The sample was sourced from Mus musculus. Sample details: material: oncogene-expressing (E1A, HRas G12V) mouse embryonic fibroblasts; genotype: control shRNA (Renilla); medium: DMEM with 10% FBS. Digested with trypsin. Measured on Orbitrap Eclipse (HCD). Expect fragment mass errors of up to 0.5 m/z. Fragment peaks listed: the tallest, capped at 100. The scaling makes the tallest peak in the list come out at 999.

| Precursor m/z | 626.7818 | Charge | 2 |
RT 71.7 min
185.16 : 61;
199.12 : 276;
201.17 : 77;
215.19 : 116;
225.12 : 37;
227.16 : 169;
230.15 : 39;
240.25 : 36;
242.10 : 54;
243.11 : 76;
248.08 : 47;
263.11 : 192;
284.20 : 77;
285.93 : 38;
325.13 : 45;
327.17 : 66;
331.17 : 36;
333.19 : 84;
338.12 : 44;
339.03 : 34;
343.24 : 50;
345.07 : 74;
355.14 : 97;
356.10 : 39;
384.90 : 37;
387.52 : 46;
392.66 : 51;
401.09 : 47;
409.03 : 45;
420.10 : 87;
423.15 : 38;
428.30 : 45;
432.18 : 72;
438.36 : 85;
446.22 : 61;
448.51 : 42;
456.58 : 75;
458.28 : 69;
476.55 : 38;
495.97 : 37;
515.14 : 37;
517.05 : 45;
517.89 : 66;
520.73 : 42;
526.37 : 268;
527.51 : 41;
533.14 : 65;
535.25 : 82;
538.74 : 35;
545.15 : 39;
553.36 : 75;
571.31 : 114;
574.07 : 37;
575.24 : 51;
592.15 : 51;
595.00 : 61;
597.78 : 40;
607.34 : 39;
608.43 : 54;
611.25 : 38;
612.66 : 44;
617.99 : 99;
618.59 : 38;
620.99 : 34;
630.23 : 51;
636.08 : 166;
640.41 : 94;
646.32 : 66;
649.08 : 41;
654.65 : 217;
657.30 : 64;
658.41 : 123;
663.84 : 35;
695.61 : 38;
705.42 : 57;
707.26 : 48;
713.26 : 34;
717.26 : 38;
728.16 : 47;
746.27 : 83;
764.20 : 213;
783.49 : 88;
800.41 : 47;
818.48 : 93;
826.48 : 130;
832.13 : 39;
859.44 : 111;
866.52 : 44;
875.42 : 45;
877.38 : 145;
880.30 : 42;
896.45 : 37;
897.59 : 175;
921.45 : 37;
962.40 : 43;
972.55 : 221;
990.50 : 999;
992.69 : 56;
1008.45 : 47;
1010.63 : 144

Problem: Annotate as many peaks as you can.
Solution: 263.11 y2; 227.16 b2; 284.20 b3; 355.14 b4; 571.31 b6; 658.41 b7; 818.48 b8; 875.42 b9; 990.50 b10; 880.30 y8-H2O; 1008.45 y10-H2O; 438.36 b5-H2O; 553.36 b6-H2O; 640.41 b7-H2O; 800.41 b8-H2O; 972.55 b10-H2O; 199.12 a2; 428.30 a5; 617.99 prec-H2O++

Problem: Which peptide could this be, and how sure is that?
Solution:
1. IIGATDSC(+57.02)GDLM (99%)

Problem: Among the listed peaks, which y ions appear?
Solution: y2.

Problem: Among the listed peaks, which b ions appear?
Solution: b2, b3, b4, b6, b7, b8, b9 and b10.